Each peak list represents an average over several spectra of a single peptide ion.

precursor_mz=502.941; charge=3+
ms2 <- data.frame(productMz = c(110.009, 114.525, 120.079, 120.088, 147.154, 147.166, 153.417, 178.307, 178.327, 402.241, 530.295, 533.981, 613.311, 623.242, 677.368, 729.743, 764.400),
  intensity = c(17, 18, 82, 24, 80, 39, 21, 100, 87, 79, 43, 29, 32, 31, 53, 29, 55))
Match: INIASMLSFQGGIR
ID confidence: good
Monoisotopic mass: 1505.8024 Da
Explained intensity: 42%
Species: Escherichia coli
Order taken from the database: I1-L7, G11-R14
Annotation: 402.241 (y4), 530.295 (y5), 677.368 (y6), 764.400 (y7), 613.311 (b6-NH3), 120.079 (imm(F))

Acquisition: The sample was sourced from Escherichia coli. Fragmentation was done with HCD.